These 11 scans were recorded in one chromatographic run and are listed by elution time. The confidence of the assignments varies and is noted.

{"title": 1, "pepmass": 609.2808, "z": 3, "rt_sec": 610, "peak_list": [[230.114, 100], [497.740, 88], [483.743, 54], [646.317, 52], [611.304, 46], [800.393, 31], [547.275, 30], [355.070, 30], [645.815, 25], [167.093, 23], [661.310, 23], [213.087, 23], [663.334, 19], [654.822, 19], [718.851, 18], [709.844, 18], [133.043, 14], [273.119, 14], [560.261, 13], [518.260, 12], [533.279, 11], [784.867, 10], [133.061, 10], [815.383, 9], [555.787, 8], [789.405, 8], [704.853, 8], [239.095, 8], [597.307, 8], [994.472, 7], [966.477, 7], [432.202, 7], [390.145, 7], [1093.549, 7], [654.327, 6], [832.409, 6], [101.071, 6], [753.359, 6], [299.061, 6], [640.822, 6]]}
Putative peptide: [+229.1629]-C[+57.0215]QQPGH[+57.0215]VQSQC[+57.0215]PN (confidence 75%); alternatively something unlisted (confidence 25%)
Peak assignments: 101.071 = Q immonium; 133.043 = C(cam) immonium; 133.061 = y1; 213.087 = y2-NH3; 230.114 = y2; 390.145 = y3; 497.740 = b6++; 518.260 = b2; 547.275 = b7++; 611.304 = b8++; 645.815 = b9-H2O++; 646.317 = b3; 654.822 = b9++; 709.844 = b10-H2O++; 718.851 = b10++; 800.393 = b5; 966.477 = a6; 994.472 = b6; 1093.549 = b7

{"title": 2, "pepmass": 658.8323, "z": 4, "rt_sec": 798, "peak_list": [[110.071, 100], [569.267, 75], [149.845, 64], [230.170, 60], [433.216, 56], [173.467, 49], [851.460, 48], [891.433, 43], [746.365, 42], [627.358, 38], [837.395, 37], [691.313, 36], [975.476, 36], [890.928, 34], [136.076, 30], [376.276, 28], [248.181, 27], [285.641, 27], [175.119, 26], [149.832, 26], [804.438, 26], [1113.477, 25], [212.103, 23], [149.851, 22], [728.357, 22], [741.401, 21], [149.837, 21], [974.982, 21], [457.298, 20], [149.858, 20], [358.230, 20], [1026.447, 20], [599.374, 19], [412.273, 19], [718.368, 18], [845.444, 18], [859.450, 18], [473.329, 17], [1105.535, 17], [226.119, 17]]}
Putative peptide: [+229.1629]-QQLHDPNSRPGASAMEIHGNSR isolated at M+1 (confidence 85%); alternatively something unlisted (confidence 15%)
Protein's organism: Chaetomium thermophilum
Peak assignments: 110.071 = H immonium; 175.119 = y1; 226.119 = int PGA; 230.170 = intact tag; 285.641 = y5++; 358.230 = b1; 433.216 = y4; 599.374 = b3; 851.460 = b5; 890.928 = y17++; 891.433 = y17++ isotope; 974.982 = b16++; 975.476 = b16++ isotope

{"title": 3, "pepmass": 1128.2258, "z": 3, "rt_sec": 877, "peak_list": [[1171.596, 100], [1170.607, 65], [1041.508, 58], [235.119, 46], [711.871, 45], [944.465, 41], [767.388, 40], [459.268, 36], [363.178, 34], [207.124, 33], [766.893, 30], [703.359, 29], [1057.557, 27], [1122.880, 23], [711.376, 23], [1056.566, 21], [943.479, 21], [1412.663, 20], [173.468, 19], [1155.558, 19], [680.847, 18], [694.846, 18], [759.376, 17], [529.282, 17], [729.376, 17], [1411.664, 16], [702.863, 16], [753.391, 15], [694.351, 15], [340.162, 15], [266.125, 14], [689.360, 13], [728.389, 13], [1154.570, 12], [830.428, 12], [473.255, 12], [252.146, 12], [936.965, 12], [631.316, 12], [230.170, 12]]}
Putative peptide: [+229.1629]-QN[+0.9840]QQTNLNPHQPQNVGAQNPGQQGDVQGR (confidence 90%)
Protein's organism: Chaetomium thermophilum
Peak assignments: 207.124 = int PH-CO; 230.170 = intact tag; 235.119 = int PH; 266.125 = int HQ; 340.162 = int PQN; 363.178 = int PHQ; 459.268 = y4; 473.255 = b2; 631.316 = y6; 694.351 = b10-H2O++; 694.846 = b10-NH3++; 703.359 = b10++; 711.376 = b4-H2O; 729.376 = b4; 759.376 = y7; 767.388 = b11++; 830.428 = b5; 936.965 = b14++; 944.465 = b6; 1041.508 = y10; 1057.557 = b7; 1154.570 = b8-NH3; 1155.558 = y11; 1171.596 = b8; 1411.664 = y14; 1412.663 = y14 isotope

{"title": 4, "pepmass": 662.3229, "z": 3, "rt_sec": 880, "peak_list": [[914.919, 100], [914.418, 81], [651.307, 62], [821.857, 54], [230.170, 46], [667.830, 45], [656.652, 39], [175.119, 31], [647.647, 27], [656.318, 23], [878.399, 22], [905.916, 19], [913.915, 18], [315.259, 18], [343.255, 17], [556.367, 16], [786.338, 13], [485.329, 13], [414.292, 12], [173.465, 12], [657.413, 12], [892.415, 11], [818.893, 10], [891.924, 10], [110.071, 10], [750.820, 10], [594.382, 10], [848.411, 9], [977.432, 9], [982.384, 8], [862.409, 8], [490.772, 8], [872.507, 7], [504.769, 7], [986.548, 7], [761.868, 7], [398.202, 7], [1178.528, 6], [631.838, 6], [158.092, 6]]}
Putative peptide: [+229.1629]-IAAATTGGNPNDTSNSSR plus a sodium ion in place of a proton (+21.982 Da), site not determined (confidence 90%)
Protein's organism: Chaetomium thermophilum
Peak assignments: 158.092 = y1-NH3; 175.119 = y1; 230.170 = intact tag; 315.259 = a1; 343.255 = b1; 414.292 = b2; 485.329 = b3; 556.367 = b4; 651.307 = y6; 656.318 = precursor-H2O+++; 656.652 = precursor-NH3+++; 657.413 = b5; 750.820 = y15++; 786.338 = y16++; 821.857 = y17++; 872.507 = b8; 982.384 = y9-NH3; 986.548 = b9

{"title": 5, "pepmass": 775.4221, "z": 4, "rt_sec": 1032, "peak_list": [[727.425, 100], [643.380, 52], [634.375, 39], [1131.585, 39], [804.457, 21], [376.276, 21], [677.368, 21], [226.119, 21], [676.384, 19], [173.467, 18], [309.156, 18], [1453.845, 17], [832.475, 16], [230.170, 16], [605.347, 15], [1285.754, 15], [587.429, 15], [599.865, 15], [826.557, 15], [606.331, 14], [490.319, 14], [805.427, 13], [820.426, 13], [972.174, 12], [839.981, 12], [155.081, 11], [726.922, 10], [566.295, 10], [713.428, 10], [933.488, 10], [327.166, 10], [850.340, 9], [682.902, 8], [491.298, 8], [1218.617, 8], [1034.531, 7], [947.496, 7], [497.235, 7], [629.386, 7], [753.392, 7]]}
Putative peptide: [+229.1629]-K[+229.1629]PAAPSTSSPAPGATTSPTQQ[+0.9840]ADNK[+229.1629] (confidence 75%); alternatively [+229.1629]-K[+229.1629]PAAPSTSSPAPGATTSPTQQADN[+0.9840]K[+229.1629] (confidence 20%)
The doubt is over which residue is modified.
Protein's organism: Chaetomium thermophilum
Peak assignments, assuming the first: 155.081 = int PG; 226.119 = int APG; 230.170 = intact tag; 309.156 = int PTQ-H2O; 327.166 = int PTQ; 376.276 = y1; 490.319 = y2; 566.295 = y8++; 587.429 = b1; 599.865 = b8++; 605.347 = y3; 634.375 = b9-H2O++; 643.380 = b9++; 676.384 = y4; 682.902 = b10-H2O++; 727.425 = b11++; 804.457 = b13++; 805.427 = y5; 826.557 = b4; 839.981 = b14++; 933.488 = y6; 1034.531 = y7; 1131.585 = y8; 1218.617 = y9; 1285.754 = b9; 1453.845 = b11

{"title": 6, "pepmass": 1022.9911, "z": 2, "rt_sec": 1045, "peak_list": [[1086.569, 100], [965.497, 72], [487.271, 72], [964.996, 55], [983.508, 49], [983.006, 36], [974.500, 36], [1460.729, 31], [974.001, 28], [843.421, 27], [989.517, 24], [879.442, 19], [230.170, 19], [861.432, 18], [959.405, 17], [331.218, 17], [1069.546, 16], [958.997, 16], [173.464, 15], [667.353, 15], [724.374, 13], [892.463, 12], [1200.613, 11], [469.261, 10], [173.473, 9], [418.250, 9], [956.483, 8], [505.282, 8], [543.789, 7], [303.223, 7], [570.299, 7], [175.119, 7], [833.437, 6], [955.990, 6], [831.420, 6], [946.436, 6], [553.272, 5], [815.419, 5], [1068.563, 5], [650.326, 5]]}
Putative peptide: [+229.1629]-TSS[+79.9663]PYNPPPAGPPPSNR (confidence 98%)
Protein's organism: Chaetomium thermophilum
Peak assignments: 175.119 = y1; 230.170 = intact tag; 303.223 = a1; 331.218 = b1; 418.250 = b2; 487.271 = b3-H3PO4; 543.789 = y11++; 553.272 = y5-NH3; 570.299 = y5; 650.326 = y6-NH3; 667.353 = y6; 724.374 = y7; 861.432 = b6-H3PO4; 892.463 = y9; 959.405 = b6; 974.001 = precursor-H3PO4++; 974.500 = precursor-H3PO4++ isotope; 989.517 = y10; 1068.563 = y11-H2O; 1069.546 = y11-NH3; 1086.569 = y11; 1200.613 = y12; 1460.729 = y14

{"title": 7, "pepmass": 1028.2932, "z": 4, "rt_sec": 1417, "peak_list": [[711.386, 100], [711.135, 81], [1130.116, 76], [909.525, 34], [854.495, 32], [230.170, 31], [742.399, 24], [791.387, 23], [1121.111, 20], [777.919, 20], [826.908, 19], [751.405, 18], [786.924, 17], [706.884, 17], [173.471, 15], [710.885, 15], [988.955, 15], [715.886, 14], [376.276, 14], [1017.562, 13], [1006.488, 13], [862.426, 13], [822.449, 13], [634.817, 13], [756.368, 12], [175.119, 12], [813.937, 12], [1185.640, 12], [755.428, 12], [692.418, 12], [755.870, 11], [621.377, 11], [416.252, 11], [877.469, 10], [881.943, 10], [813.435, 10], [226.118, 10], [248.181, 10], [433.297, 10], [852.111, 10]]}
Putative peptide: [+229.1629]-K[+229.1629]EDS[+79.9663]GAAAAGNAAAQPQSEPLK[+229.1629]DVTNEASTGK[+229.1629] (confidence 80%); alternatively something unlisted (confidence 20%)
Peak assignments: 226.118 = int QP; 230.170 = intact tag; 376.276 = y1; 416.252 = b3++; 433.297 = y2; 621.377 = y4; 634.817 = b8++; 692.418 = y5; 706.884 = b11-H3PO4++; 742.399 = b12-H3PO4++; 755.870 = b11++; 756.368 = b11++ isotope; 777.919 = b13-H3PO4++; 791.387 = b12++; 813.435 = b14-H3PO4++; 813.937 = b14-H3PO4++ isotope; 826.908 = b13++; 862.426 = b14++; 877.469 = b15-H3PO4++; 909.525 = y13++; 1017.562 = y15++; 1121.111 = y17-H2O++; 1130.116 = y17++; 1185.640 = y18-NH3++

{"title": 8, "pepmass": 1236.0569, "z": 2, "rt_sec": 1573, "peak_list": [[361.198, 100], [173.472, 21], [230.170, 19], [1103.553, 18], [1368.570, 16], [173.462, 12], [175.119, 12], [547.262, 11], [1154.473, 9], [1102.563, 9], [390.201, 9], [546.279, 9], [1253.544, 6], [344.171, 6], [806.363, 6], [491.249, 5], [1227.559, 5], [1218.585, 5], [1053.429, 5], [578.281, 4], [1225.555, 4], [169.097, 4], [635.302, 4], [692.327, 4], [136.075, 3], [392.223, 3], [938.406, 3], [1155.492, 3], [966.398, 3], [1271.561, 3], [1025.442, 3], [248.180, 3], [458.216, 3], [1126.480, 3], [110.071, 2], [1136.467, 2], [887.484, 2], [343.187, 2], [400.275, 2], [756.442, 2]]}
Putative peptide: [+229.1629]-C[+57.0215]TSGGNC[+57.0215]STVN[+0.9840]GAVTIDAN[+0.9840]WR (confidence 99%)
Protein's organism: Chaetomium thermophilum
Peak assignments: 175.119 = y1; 230.170 = intact tag; 343.187 = y2-H2O; 344.171 = y2-NH3; 361.198 = y2; 390.201 = b1; 458.216 = y3-H2O; 491.249 = b2; 547.262 = y4; 578.281 = b3; 635.302 = b4; 692.327 = b5; 806.363 = b6; 938.406 = a7; 966.398 = b7; 1053.429 = b8; 1103.553 = y10; 1126.480 = a9; 1136.467 = b9-H2O; 1154.473 = b9; 1218.585 = y11; 1225.555 = a10; 1253.544 = b10; 1368.570 = b11

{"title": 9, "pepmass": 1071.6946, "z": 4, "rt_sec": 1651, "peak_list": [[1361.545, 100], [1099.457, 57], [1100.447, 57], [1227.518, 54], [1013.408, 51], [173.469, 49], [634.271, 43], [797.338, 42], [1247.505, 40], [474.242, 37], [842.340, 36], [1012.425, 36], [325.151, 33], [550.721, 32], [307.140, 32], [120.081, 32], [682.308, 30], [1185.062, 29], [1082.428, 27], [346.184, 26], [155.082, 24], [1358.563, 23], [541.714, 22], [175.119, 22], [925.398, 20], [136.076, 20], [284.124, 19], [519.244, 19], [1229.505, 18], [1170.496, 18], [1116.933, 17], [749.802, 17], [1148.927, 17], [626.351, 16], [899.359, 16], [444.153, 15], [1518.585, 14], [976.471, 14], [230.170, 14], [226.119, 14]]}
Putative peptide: [+229.1629]-EC[+57.0215]YC[+57.0215]GNSFNPGSTLVAPGEC[+57.0215]SM[+15.9949]TC[+57.0215]MGASSQYC[+57.0215]GAGNR isolated at M+1 (confidence 95%)
Protein's organism: Chaetomium thermophilum
Peak assignments: 120.081 = F immonium; 136.076 = Y immonium; 155.082 = int PG; 175.119 = y1; 226.119 = int APG; 230.170 = intact tag; 284.124 = int PGE; 346.184 = y3; 444.153 = int PGEC[+57.0215]; 474.242 = y5; 519.244 = b2; 541.714 = y10-NH3++; 634.271 = y6; 682.308 = b3; 797.338 = y7; 842.340 = b4; 899.359 = b5; 925.398 = y8; 1012.425 = y9; 1013.408 = b6; 1082.428 = b7-H2O; 1099.457 = y10; 1100.447 = b7; 1116.933 = y21-CH4SO++; 1148.927 = y21++; 1170.496 = y11; 1227.518 = y12; 1229.505 = b8-H2O; 1247.505 = b8; 1358.563 = y13; 1361.545 = b9; 1518.585 = y14

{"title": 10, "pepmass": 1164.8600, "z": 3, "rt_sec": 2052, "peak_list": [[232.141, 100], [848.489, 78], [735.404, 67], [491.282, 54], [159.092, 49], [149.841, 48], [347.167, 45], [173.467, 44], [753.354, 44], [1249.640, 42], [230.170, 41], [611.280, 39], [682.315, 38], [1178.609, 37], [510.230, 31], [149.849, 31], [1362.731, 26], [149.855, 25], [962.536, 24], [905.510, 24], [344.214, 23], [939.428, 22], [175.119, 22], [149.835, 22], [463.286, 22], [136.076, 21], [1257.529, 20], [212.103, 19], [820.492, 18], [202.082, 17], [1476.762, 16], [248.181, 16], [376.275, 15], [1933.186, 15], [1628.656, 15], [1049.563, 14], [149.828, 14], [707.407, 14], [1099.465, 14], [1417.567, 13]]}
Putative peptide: [+229.1629]-NFPFIGGSEAIGGWNSPNC[+57.0215]GTC[+57.0215]WAATYN[+0.9840]GR isolated at M+1 (confidence 55%); alternatively [+229.1629]-NFPFIGGSEAIGGWN[+0.9840]SPNC[+57.0215]GTC[+57.0215]WAATYN[+0.9840]GR (confidence 30%); alternatively something unlisted (confidence 15%)
The 1 Da shift has two readings: isotope or deamidation.
Protein's organism: Chaetomium thermophilum
Peak assignments, assuming the first: 136.076 = Y immonium; 159.092 = W immonium; 175.119 = y1; 202.082 = int NS; 212.103 = int PN; 230.170 = intact tag; 232.141 = y2; 344.214 = b1; 347.167 = y3; 463.286 = a2; 491.282 = b2; 510.230 = y4; 611.280 = y5; 682.315 = y6; 707.407 = a4; 735.404 = b4; 753.354 = y7; 820.492 = a5; 848.489 = b5; 905.510 = b6; 939.428 = y8; 962.536 = b7; 1049.563 = b8; 1099.465 = y9; 1178.609 = b9; 1249.640 = b10; 1257.529 = y11; 1362.731 = b11; 1417.567 = y12; 1476.762 = b13; 1628.656 = y14

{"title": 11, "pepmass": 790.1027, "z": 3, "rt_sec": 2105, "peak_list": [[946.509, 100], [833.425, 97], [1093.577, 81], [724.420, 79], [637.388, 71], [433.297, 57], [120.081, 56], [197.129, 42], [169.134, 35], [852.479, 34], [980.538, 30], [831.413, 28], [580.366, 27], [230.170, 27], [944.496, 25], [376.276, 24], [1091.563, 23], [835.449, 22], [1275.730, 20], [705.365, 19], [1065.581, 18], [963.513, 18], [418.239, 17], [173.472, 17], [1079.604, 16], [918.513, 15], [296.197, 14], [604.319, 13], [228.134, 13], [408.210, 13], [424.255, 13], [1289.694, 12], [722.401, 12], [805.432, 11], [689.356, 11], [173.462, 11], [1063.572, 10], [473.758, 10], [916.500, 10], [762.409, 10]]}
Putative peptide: [+229.1629]-AN[+0.9840]WTQLFPVVQQSGFGK[+229.1629] isolated at M+2 (confidence 65%); alternatively [+229.1629]-ANWTQ[+0.9840]LFPVVQQSGFGK[+229.1629] isolated at M+2 (confidence 25%)
Protein's organism: Chaetomium thermophilum
Peak assignments, assuming the first: 120.081 = F immonium; 169.134 = int PV-CO; 197.129 = int PV; 228.134 = int VQ; 230.170 = intact tag; 296.197 = int PVV; 376.276 = y1; 424.255 = int PVVQ; 433.297 = y2; 580.366 = y3; 637.388 = y4; 724.420 = y5; 831.413 = b5; 835.449 = y6-NH3; 852.479 = y6; 944.496 = b6; 963.513 = y7-NH3; 980.538 = y7; 1063.572 = a7; 1079.604 = y8; 1091.563 = b7; 1275.730 = y10

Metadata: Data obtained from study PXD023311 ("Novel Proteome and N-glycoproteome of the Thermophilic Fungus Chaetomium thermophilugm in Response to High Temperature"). The analysed material came from Thermochaetoides thermophila. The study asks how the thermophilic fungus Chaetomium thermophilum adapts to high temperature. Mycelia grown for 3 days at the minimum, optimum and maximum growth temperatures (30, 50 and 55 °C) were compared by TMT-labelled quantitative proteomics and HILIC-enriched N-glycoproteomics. Sample conditions: strain: CGMCC 3.17990; material: mycelium; medium: CCM medium; time: 3 days growth; temperature: 30, 50 and 55 °C mixed in one TMT set; fraction: 3. The digestion used trypsin. The instrument was Q Exactive Plus, and the fragmentation method was HCD.